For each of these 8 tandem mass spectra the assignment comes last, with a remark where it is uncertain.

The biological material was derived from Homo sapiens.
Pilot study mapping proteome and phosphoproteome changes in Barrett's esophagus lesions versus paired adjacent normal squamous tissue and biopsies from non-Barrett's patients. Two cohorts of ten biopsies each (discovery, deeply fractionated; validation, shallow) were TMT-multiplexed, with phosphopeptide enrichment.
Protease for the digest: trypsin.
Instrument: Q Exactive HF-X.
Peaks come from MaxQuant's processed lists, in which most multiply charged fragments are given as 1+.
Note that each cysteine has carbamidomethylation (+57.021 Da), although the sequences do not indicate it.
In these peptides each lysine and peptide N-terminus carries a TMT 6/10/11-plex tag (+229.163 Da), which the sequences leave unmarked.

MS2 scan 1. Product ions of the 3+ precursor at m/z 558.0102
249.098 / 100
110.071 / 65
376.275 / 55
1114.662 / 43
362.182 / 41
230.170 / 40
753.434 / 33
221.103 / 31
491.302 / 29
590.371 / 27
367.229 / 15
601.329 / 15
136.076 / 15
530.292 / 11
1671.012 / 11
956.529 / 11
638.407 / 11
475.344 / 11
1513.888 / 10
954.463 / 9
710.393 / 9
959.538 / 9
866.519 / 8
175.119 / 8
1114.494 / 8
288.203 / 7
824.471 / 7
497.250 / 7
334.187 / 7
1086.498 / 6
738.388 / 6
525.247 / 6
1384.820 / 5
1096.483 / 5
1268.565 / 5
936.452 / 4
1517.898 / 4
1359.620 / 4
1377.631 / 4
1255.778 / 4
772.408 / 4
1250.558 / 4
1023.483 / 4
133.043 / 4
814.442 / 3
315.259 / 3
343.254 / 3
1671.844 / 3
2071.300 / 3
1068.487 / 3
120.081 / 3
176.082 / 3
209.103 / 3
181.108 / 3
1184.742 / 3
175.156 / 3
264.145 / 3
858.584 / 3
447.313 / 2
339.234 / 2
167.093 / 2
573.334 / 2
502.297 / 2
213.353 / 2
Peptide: ALSKPGTAAELR [high, 90%]
Precursor mass error: +0.2 ppm | Cleavages seen: 5 of 11 | Organism: Homo sapiens
Peak labels: 175.119 [y1] | 230.170 [whole tag] | 288.203 [y2] | 814.442 [y8] | 858.584 [b4] | 1184.742 [b8] | 1255.778 [b9] | 1384.820 [b10]

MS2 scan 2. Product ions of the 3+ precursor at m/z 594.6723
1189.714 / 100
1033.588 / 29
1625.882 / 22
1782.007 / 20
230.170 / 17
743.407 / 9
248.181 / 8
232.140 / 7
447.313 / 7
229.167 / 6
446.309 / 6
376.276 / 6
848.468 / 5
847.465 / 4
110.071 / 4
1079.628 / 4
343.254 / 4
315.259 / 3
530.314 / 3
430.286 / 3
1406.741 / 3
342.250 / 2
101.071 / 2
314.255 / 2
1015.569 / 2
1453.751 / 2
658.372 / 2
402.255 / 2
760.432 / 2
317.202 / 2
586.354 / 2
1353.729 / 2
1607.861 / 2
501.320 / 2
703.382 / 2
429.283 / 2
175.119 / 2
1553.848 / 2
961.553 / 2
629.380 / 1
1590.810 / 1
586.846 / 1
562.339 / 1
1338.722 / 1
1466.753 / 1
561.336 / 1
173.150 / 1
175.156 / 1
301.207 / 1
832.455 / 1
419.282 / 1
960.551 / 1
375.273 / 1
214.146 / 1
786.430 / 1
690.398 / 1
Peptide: SISADCAKDK [high, 90%]
Precursor mass error: -0.6 ppm | Cleavages seen: 4 of 9 | Organism: Homo sapiens
Peak labels: 230.170 [whole tag] | 317.202 [b1] | 376.276 [y1] | 430.286 [b2] | 703.382 [b5] | 1079.628 [y5] | 1406.741 [b9] | 1782.007 [parent]

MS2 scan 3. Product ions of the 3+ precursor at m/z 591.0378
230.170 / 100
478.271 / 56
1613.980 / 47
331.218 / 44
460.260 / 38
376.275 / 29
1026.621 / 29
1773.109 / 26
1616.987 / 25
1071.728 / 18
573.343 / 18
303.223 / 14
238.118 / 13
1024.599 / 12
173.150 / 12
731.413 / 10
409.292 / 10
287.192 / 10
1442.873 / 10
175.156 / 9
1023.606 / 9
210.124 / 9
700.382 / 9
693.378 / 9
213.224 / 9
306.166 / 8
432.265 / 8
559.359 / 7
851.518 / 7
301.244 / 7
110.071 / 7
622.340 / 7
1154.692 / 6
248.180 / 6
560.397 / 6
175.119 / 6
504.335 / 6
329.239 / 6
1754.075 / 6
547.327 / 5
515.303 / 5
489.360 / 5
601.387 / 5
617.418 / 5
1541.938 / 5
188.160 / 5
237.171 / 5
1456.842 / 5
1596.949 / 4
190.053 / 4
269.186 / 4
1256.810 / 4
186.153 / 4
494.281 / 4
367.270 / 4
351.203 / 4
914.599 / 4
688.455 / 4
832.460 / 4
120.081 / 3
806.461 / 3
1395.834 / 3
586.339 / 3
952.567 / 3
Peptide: VGEANPKLQK [high, 90%]
Precursor mass error: -3.2 ppm | Cleavages seen: 7 of 9 | Organism: Homo sapiens
Peak labels: 230.170 [whole tag] | 301.244 [a1] | 329.239 [b1] | 376.275 [y1] | 504.335 [y2] | 515.303 [b3] | 586.339 [b4] | 617.418 [y3] | 700.382 [b5] | 1071.728 [y5] | 1154.692 [b7] | 1256.810 [y7] | 1395.834 [b9] | 1442.873 [y9]

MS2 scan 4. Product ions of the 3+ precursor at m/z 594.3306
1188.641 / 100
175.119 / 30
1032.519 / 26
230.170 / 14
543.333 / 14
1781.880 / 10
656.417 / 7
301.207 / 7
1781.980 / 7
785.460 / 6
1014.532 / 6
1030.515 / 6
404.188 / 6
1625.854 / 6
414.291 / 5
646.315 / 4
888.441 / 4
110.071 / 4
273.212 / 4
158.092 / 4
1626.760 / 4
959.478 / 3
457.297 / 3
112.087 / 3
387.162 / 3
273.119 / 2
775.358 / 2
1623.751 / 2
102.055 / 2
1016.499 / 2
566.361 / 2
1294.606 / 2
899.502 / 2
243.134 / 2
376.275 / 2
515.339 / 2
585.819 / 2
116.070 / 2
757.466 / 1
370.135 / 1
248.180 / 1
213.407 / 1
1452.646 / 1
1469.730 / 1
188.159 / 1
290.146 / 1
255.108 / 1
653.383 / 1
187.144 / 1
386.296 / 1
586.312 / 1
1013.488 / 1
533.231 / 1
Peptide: SLGCDRPINYK [low, 60%]; another sequence or form [low, 40%]
Peak labels: 112.087 [immonium R-NH3] | 230.170 [whole tag] | 376.275 [y1] | 653.383 [y3]

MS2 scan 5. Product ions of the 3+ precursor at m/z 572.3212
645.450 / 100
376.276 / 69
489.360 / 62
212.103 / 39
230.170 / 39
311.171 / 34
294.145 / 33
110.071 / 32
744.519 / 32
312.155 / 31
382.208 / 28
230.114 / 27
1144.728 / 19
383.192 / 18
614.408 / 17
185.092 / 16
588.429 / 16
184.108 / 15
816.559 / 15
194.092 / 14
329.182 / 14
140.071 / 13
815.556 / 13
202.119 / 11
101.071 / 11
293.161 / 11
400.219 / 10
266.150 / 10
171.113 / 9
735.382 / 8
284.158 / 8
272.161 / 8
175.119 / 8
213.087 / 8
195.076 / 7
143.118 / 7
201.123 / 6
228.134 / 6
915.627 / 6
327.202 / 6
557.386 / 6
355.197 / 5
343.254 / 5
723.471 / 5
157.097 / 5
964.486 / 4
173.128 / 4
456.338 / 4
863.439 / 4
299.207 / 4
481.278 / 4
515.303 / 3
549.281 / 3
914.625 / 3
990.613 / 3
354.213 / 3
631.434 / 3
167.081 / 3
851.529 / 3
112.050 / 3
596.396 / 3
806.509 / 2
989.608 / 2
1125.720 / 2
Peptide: ILTGHTQSVTCLR [high, 90%]
Precursor mass error: +1.1 ppm | Cleavages seen: 9 of 12 | Organism: Homo sapiens
Peak labels: 101.071 [immonium Q] | 110.071 [immonium H] | 175.119 [y1] | 230.170 [whole tag] | 343.254 [b1] | 456.338 [b2] | 549.281 [y4] | 557.386 [b3] | 596.396 [b4-H2O] | 614.408 [b4] | 735.382 [y6] | 863.439 [y7] | 964.486 [y8]

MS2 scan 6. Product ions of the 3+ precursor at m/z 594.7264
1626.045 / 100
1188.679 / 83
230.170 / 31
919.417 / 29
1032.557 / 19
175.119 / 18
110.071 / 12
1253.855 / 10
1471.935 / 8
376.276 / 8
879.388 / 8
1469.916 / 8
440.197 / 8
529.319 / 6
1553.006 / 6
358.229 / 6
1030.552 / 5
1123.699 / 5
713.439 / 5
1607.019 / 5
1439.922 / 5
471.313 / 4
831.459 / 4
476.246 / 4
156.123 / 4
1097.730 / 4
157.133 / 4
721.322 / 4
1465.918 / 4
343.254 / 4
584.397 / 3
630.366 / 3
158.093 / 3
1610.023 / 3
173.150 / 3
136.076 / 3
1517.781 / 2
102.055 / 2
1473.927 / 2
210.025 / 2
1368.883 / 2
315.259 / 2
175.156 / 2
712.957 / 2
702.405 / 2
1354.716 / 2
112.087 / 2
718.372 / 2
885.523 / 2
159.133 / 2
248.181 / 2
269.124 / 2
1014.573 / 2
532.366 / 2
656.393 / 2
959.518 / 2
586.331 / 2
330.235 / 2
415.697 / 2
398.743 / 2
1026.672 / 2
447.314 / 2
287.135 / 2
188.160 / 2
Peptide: LADKYKK [high, 90%]
Precursor mass error: -0.7 ppm | Cleavages seen: 4 of 6 | Organism: Homo sapiens
Peak labels: 136.076 [immonium Y] | 230.170 [whole tag] | 315.259 [a1] | 343.254 [b1] | 376.276 [y1] | 529.319 [b3] | 1253.855 [y4] | 1368.883 [y5] | 1439.922 [y6]

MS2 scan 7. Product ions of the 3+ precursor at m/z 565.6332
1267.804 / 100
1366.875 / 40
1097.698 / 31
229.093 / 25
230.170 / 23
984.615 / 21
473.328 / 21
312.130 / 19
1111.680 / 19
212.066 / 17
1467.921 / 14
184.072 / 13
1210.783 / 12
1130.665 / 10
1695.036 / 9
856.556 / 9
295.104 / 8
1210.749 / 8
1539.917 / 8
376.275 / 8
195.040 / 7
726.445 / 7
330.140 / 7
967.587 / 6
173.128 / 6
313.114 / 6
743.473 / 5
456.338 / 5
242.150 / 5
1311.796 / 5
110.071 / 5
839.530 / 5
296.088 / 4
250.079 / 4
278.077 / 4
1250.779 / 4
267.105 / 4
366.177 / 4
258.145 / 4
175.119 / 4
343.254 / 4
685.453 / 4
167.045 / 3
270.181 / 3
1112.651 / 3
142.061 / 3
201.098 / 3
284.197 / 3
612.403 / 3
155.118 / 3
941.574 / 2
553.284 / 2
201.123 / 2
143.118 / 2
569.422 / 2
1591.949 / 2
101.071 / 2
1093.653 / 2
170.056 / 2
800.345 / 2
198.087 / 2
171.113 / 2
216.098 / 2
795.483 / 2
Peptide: LLIDPNCSGHSPR [high, 90%]
Precursor mass error: +0.3 ppm | Cleavages seen: 6 of 12 | Organism: Homo sapiens
Peak labels: 110.071 [immonium H] | 175.119 [y1] | 230.170 [whole tag] | 343.254 [b1] | 456.338 [b2] | 553.284 [y5] | 569.422 [b3] | 800.345 [y7]

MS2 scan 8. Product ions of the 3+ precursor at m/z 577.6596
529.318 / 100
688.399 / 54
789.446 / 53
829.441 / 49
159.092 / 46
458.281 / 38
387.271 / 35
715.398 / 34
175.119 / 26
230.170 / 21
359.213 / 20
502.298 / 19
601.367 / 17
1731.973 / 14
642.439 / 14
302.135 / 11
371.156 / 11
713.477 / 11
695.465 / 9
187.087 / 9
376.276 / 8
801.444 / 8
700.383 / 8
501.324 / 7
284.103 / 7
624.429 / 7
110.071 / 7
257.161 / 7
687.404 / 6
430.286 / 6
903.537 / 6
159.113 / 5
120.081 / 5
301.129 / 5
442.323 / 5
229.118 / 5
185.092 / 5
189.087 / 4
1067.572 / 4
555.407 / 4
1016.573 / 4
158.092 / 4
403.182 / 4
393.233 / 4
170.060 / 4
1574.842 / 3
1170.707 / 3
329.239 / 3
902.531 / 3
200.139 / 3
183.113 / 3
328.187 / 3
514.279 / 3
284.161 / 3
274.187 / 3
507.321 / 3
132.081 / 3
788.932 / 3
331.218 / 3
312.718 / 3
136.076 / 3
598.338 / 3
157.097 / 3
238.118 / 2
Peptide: EVAWNLTSVDLVR [very high, 99%]
Precursor mass error: +0.2 ppm | Cleavages seen: 12 of 12 | Organism: Homo sapiens
Peak labels: 158.092 [y1-NH3] | 159.092 [immonium W] | 175.119 [y1] | 189.087 [internal-TS] | 229.118 [internal-DL] | 230.170 [whole tag] | 257.161 [y2-NH3] | 274.187 [y2] | 301.129 [internal-WN] | 302.135 [internal-SVD] | 328.187 [internal-VDL] | 331.218 [a1] | 359.213 [b1] | 387.271 [y3] | 403.182 [internal-TSVD] | 430.286 [a2] | 458.281 [b2] | 501.324 [a3] | 502.298 [y4] | 529.318 [b3] | 601.367 [y5] | 687.404 [a4] | 688.399 [y6] | 715.398 [b4] | 789.446 [y7] | 801.444 [a5] | 829.441 [b5] | 902.531 [y8] | 1016.573 [y9]